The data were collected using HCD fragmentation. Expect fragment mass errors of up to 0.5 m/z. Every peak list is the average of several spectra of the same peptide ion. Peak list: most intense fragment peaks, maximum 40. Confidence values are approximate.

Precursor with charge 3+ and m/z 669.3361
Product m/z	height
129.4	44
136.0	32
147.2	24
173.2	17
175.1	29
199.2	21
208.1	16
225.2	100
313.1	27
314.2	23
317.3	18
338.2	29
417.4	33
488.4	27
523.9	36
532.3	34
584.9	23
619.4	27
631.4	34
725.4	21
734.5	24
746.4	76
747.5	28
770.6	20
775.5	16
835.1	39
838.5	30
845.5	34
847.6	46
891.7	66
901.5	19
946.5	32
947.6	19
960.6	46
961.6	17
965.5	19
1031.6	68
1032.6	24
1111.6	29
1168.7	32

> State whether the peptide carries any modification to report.
No modifications to list.

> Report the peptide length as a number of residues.
Residues: 18.

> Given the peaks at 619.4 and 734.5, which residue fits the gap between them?
The gap comes to 115.1. The residue that fits is aspartate (D), residue mass 115.0.

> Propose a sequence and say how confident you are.
SHIESGNIHAIIDESLDR
Confidence: 0.99

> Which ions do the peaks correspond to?
225.2 [b2]; 1031.6 [y9]; 891.7 [y16(2+)]; 847.6 [y7]; 960.6 [y8]; 835.1 [y15(2+)]; 523.9 [b10(2+)]; 1168.7 [y10]; 838.5 [b8]; 175.1 [y1]; 338.2 [b3]; 619.4 [y5]; 488.4 [b9(2+)]; 1032.6 [y9+i]; 734.5 [y6]; 584.9 [y10(2+)]; 725.4 [b7]; 770.6 [y14(2+)]; 961.6 [y8+i]; 208.1 [b2-17]